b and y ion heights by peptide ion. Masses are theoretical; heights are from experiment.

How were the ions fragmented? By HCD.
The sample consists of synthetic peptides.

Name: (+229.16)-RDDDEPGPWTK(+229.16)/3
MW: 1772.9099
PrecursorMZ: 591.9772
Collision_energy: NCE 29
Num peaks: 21
251.15 130 b2^2
308.67 400 b3^2
366.18 999 b4^2
376.28 160 y1
380.73 420 y4^2
430.70 939 b5^2
457.77 350 y6^2
477.32 390 y2
479.23 200 b6^2
507.74 330 b7^2
649.30 220 b9^2
663.40 190 y3
699.83 80 b10^2
731.35 130 b4
760.46 180 y4
817.48 190 y5
860.39 190 b5
914.53 440 y6
1014.47 210 b7
1043.57 150 y7
1158.60 100 y8

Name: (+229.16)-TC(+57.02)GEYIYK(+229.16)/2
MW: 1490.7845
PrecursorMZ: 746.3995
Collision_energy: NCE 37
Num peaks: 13
331.22 420 b1
376.28 999 y1
491.25 200 b2
539.34 889 y2
548.27 140 b3
652.42 330 y3
677.31 879 b4
815.49 350 y4
840.38 999 b5
953.46 599 b6
1001.55 220 y6
1116.52 310 b7
1161.58 200 y7

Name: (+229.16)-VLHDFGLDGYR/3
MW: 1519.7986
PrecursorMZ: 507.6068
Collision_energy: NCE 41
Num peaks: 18
175.12 250 y1
290.19 300 b3^2
329.24 559 b1
338.18 20 y2
347.71 380 b4^2
395.20 519 y3
421.24 20 b5^2
442.32 999 b2
449.75 60 b6^2
510.23 100 y4
563.81 10 b8^2
579.38 40 b3
623.31 40 y5
680.34 210 y6
694.41 70 b4
827.40 130 y7
898.50 10 b6
942.43 70 y8